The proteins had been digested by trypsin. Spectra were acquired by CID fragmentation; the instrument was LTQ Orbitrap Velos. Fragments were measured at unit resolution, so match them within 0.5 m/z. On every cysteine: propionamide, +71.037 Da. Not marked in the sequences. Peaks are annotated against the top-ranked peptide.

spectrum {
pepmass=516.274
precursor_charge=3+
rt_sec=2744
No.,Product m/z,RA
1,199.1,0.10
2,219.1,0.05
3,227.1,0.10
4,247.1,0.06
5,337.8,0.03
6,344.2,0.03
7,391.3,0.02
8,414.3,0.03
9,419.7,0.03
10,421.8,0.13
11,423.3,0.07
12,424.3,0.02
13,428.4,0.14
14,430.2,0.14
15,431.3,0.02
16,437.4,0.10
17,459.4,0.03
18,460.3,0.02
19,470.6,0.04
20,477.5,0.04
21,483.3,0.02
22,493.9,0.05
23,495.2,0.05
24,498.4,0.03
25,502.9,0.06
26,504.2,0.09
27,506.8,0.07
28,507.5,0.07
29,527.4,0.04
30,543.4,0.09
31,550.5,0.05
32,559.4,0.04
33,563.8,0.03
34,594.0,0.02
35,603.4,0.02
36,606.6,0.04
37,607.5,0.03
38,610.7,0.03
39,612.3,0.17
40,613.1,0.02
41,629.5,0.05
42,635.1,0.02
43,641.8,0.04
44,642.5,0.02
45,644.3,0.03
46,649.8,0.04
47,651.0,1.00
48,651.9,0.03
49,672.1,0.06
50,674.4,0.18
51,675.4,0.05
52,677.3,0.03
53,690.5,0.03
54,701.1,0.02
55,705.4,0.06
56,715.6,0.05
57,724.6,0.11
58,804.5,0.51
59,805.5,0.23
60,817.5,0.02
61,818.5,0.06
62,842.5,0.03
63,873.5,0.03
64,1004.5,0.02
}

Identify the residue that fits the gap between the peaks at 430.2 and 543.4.
A difference of 113.2 is observed; it matches leucine or isoleucine (L/I), residue mass 113.1.

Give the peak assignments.
y_3 430.2, y_4 543.4, y_5 674.4, y_7 842.5, y_7²⁺ 421.8, y_11²⁺ 651.0, y_12²⁺ 724.6, b_2 247.1, b_6 705.4, b_8 873.5, b_8²⁺ 437.4, b_9 1004.5, b_9²⁺ 502.9, b_10²⁺ 559.4, b_8-H2O²⁺ or y_11-H2O³⁺ 428.4, y_3 13C 431.3, y_5 13C 675.4

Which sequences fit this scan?
VFSQKDPAMIPWK
Confidence in the match: very strong

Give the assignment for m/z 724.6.
The ion y_12²⁺ accounts for m/z 724.6: the last 12 residues (FSQKDPAMIPWK), charge 2+.

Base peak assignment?
The signal at m/z 651.0 corresponds to y_11²⁺, namely the last 11 residues (SQKDPAMIPWK), charge 2+.